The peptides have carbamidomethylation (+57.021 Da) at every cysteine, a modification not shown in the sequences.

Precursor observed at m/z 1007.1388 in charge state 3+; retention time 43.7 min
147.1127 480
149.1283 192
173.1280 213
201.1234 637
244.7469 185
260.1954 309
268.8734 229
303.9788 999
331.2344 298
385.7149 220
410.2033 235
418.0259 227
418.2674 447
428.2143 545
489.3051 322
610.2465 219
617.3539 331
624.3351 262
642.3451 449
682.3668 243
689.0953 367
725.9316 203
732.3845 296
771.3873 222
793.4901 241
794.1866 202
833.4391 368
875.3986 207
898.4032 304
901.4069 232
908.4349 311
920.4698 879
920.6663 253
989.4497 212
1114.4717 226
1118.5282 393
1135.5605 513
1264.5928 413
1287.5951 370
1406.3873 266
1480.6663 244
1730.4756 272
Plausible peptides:
* TVASSPVGPQTQAEGESEEQSSTDQASAIK, probability 0.99
Formula: C122H199N35O54 | Mass error: +1.5 ppm | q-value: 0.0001 | Measured neutral mass: 3018.395 Da | Residues whose order the peaks leave open: T1-V2, A3-S5, P6-V7, G8-A13, E14-E16, S17-E18, Q20-S21
Matched peaks: 147.1127 is y1, 260.1954 is y2, 331.2344 is y3, 418.2674 is y4, 489.3051 is y5, 617.3539 is y6, 732.3845 is y7, 833.4391 is y8, 920.4698 is y9, 1135.5605 is y11, 1264.5928 is y12, 1480.6663 is y14, 898.4032 is y17++, 1287.5951 is y25++, 201.1234 is b2, 642.3451 is b7, 1118.5282 is y11-NH3, 428.2143 is b5-H2O, 624.3351 is b7-H2O, 173.1280 is a2

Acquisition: The sample comes from Bos taurus. Experimental condition: material: hypothalamic arcuate nucleus. Proteolysis: trypsin. Run on Q Exactive HF, fragmented with HCD.